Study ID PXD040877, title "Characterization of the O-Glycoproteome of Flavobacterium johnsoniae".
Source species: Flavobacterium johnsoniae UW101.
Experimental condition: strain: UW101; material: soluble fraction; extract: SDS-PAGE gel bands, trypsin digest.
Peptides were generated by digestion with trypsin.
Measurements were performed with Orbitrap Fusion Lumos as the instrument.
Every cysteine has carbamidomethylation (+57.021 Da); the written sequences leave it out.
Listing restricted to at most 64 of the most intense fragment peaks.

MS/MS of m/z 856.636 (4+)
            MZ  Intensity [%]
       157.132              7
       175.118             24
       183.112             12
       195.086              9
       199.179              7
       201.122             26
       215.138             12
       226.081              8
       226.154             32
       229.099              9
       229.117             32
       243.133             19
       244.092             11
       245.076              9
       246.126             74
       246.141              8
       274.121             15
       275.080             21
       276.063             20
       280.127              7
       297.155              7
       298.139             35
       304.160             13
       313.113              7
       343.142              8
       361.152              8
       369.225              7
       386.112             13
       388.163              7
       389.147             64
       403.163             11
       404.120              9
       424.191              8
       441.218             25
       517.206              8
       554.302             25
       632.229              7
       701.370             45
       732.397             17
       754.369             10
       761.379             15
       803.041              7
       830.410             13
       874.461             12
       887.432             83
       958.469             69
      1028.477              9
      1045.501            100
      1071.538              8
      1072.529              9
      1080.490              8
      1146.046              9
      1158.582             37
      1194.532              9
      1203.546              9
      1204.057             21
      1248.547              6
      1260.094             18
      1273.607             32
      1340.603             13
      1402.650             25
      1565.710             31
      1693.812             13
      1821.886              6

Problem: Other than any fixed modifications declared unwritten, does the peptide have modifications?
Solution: No, nothing to report.

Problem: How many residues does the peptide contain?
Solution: The peptide has 28 residues.

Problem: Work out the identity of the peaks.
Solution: 175.118 [y1 +R] | 304.160 [y2 +E] | 441.218 [y3 +H] | 554.302 [y4 +L] | 701.370 [y5 +F] | 830.410 [y6 +E] | 887.432 [y7 +G] | 958.469 [y8 +A] | 1045.501 [y9 +S] | 1158.582 [y10 +I] | 1273.607 [y11 +D] | 1402.650 [y12 +E] | 1565.710 [y13 +Y] | 1693.812 [y14 +K] | 1821.886 [y15 +K] | 1146.046 [y19++] | 1203.546 [y20++ +D] | 1260.094 [y21++ +I] | 229.117 [b2 +LD] | 389.147 [b3 +C] | 424.191 [y3-NH3] | 1028.477 [y9-NH3] | 201.122 [a2] | 361.152 [a3] | 215.138 [int(LE-CO)] | 226.081 [int(EN-H2O)] | 226.154 [int(PK)] | 243.133 [int(LE)] | 244.092 [int(EN)] | 245.076 [int(DE)] | 246.126 [int(CL-CO)] | 274.121 [int(CL)] | 275.080 [int(NC)] | 276.063 [int(DC)] | 386.112 [int(ENC-H2O)] | 388.163 [int(NCI)] | 403.163 [int(CLE)] | 404.120 [int(ENC)] | 517.206 [int(CLEN)] | 761.379 [int(PKKYED)] | 1204.057 [y20++ isotope]

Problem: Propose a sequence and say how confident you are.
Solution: LDCLENCIDEENPKKYEDISAGEFLHER [high]

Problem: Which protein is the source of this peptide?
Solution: 2OG-Fe(II) oxygenase (Fjoh_2839, A5FG14), residues 280 to 307.

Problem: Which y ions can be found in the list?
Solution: y1, y2, y3, y4, y5, y6, y7, y8, y9, y10, y11, y12, y13, y14, y15, y19, y20 and y21.

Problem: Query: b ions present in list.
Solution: b2 and b3.

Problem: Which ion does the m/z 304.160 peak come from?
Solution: m/z 304.160 = y2; the last 2 residues (ER), charge 1+.